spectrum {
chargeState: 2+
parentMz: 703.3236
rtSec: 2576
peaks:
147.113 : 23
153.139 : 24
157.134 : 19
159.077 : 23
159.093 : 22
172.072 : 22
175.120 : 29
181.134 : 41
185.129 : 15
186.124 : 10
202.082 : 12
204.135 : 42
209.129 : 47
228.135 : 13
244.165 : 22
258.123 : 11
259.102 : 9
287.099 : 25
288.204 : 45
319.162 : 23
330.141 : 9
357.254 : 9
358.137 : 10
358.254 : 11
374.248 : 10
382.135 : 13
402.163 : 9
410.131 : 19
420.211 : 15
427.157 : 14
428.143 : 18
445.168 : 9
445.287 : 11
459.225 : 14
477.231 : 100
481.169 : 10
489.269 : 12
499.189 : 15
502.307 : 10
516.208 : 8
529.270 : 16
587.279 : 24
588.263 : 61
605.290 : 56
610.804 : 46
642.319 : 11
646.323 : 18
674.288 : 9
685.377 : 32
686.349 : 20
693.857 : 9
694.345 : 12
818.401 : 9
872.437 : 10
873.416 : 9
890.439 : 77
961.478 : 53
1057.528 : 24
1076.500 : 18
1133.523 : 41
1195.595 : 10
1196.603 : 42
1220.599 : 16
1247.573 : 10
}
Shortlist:
  ASNGDAWVQGTDGK [0.99]
Mods: none
Elemental formula: C58H88N18O23
Precursor mass error: +4.0 ppm
Matched intensity: 57%
Backbone bonds with an ion: 11 of 13
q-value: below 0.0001
Protein match: Heat shock protein 70-5 (101742213, I6XKQ0)
Protein positions: 153-166
Taxon: Bombyx mori
Peak labels: 147.11: y1, 159.08: b2, 159.09: imm W, 172.07: int(NG), 186.12: y2-H2O, 202.08: int(SN), 204.14: y2, 228.14: int(VQ), 258.12: int(AW), 259.10: int(SNG), 287.10: int(NGD), 319.16: y3, 330.14: b4, 358.14: int(NGDA), 402.16: int(QGTD), 420.21: y4, 427.16: b5-H2O, 428.14: b5-NH3, 445.17: b5, 459.23: y5-H2O, 477.23: y5, 516.21: b6, 587.28: y6-H2O, 588.26: y6-NH3, 605.29: y6, 686.35: y7-H2O, 872.44: y8-H2O, 873.42: y8-NH3, 890.44: y8, 961.48: y9, 1076.50: y10, 1133.52: y11, 1247.57: y12

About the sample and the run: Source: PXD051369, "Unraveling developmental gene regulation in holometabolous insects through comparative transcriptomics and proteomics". The specimen is from Bombyx mori. Enzymatic digestion was performed using trypsin. MS instrument: Orbitrap Exploris 480 | fragmentation: HCD.